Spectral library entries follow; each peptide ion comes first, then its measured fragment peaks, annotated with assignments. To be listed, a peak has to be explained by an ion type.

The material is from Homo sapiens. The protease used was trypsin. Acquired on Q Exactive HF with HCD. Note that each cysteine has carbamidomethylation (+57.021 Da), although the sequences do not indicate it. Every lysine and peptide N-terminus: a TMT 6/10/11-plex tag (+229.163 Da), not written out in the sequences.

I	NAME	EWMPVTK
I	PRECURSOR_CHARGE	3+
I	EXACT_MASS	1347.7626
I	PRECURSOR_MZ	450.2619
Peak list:
(159.0917,5) (immonium W)
(169.1335,27) (int PV-CO)
(197.1284,6) (int PV)
(201.1232,2) (int VT)
(230.1702,50) (cleaved tag)
(328.2202,2) (y4-H2O++)
(331.2175,23) (a1+)
(359.2123,88) (b1+)
(376.2754,36) (y1+)
(459.3123,3) (y2-H2O+)
(477.3232,100) (y2+)
(517.2971,27) (a2+)
(545.2921,72) (b2+)
(558.3809,5) (y3-H2O+)
(576.3918,21) (y3+)
(648.3375,19) (a3+)
(655.4337,3) (y4-H2O+)
(673.4443,16) (y4+)
(676.3323,54) (b3+)
$$$$
Confidence: very high, 99%

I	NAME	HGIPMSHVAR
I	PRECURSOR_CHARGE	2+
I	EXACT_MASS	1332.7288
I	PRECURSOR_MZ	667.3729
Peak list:
(110.0716,55) (immonium H)
(112.0872,7) (immonium R-NH3)
(158.0926,5) (y1-NH3+)
(175.1190,33) (y1+)
(230.1703,100) (cleaved tag)
(246.1560,6) (y2+)
(324.1665,7) (int SHV)
(339.2343,13) (a1+)
(367.2293,12) (b1+)
(424.2502,34) (b2+)
(453.1913,12) (int PMSH)
(482.2838,6) (y4+)
(486.2577,7) (b7-H2O++)
(495.2643,6) (b7++)
(509.3390,17) (a3+)
(537.3346,39) (b3+)
(552.2603,15) (int PMSHV)
(623.2971,13) (int PMSHVA)
(658.3610,5) (p-H2O++)
(765.4275,7) (b5+)
(780.3815,9) (y7-NH3+)
(797.4084,39) (y7+)
(834.4504,18) (b6-H2O+)
(852.4601,13) (b6+)
(967.5132,29) (y9+)
$$$$
Confidence: very high, 99%

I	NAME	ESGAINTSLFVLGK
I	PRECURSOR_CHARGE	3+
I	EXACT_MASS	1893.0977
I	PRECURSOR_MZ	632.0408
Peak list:
(120.0811,85) (immonium F)
(201.1233,9) (int SL)
(228.1343,11) (int IN)
(230.1702,69) (cleaved tag)
(359.2121,12) (b1+)
(376.2756,50) (y1+)
(433.2972,100) (y2+)
(503.2658,15) (b3+)
(546.3085,12) (a4+)
(546.3817,49) (y3+)
(574.3040,85) (b4+)
(645.4507,17) (y4+)
(659.3945,8) (a5+)
(687.3877,65) (b5+)
(792.5180,13) (y5+)
(801.4301,29) (b6+)
(884.4674,8) (b7-H2O+)
(902.4778,5) (b7+)
(971.4999,36) (b8-H2O+)
(989.5122,15) (b8+)
$$$$
Confidence: very high, 99%

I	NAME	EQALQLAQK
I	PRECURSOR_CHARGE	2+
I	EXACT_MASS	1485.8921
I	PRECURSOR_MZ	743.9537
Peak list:
(200.1030,3) (int QA)
(230.1704,100) (cleaved tag)
(242.1499,6) (int LQ)
(313.1870,9) (int QAL)
(331.2178,23) (a1+)
(359.2127,41) (b1+)
(376.2758,36) (y1+)
(459.2764,12) (a2+)
(486.3239,3) (y2-H2O+)
(487.2715,50) (b2+)
(487.3056,7) (y2-NH3+)
(504.3345,24) (y2+)
(530.3137,22) (a3+)
(558.3088,55) (b3+)
(575.3718,35) (y3+)
(643.3978,12) (a4+)
(671.3927,43) (b4+)
(688.4560,24) (y4+)
(735.4405,6) (p-NH3++)
(771.4563,11) (a5+)
(799.4512,60) (b5+)
(799.4884,7) (y5-NH3+)
(816.5143,14) (y5+)
(884.5410,5) (a6+)
(912.5352,28) (b6+)
(929.5989,11) (y6+)
(983.5720,15) (b7+)
(1000.6421,7) (y7+)
(1111.6222,5) (b8+)
(1128.6971,5) (y8+)
$$$$
Confidence: very high, 99%

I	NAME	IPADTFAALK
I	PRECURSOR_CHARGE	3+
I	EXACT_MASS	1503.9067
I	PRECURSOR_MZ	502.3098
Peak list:
(120.0810,100) (immonium F)
(141.1022,1) (int PA-CO)
(157.1336,3) (int AL-CO)
(169.0972,2) (int PA)
(185.1273,5) (int AL)
(191.1179,2) (int FA-CO)
(219.1129,2) (int FA)
(230.1703,32) (cleaved tag)
(284.1240,4) (int PAD)
(315.2591,13) (a1+)
(343.2539,38) (b1+)
(359.2488,1) (y1-NH3+)
(376.2755,45) (y1+)
(385.1715,1) (int PADT)
(483.3490,1) (a3+)
(489.3598,27) (y2+)
(511.3444,12) (b3+)
(560.3972,22) (y3+)
(626.3712,39) (b4+)
(631.4341,12) (y4+)
(699.4245,3) (a5+)
(709.4081,22) (b5-H2O+)
(727.4188,29) (b5+)
(846.4925,2) (a6+)
(874.4859,4) (b6+)
(945.5247,2) (b7+)
$$$$
Confidence: very high, 99%